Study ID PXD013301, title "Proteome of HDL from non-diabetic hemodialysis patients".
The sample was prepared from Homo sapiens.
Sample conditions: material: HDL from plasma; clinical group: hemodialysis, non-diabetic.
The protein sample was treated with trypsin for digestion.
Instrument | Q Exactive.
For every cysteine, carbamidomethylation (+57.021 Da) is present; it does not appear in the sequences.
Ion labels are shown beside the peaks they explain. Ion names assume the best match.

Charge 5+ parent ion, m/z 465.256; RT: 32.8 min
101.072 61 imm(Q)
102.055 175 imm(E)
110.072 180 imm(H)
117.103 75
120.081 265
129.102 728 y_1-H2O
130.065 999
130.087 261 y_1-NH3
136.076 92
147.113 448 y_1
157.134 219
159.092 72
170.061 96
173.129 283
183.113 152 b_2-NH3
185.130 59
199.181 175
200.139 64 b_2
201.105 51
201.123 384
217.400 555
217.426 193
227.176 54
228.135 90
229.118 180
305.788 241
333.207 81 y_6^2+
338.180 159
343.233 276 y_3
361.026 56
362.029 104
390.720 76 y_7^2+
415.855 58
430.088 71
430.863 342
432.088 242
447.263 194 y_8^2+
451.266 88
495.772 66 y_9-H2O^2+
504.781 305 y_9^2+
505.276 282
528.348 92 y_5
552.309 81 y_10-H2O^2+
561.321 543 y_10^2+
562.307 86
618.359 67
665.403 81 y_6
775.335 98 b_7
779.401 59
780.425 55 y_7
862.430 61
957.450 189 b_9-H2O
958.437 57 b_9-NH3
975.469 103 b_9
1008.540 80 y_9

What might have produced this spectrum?
AKECSQALSLILDIDHGKPVK - 99%

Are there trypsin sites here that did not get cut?
1, namely after K2.

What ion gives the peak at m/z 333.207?
The peak at m/z 333.207 is assigned to y_6^2+, which represents the last 6 residues (HGKPVK), charge 2+.

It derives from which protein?
Platelet-activating factor acetylhydrolase (PLA2G7, Q13093), residues 226 to 246.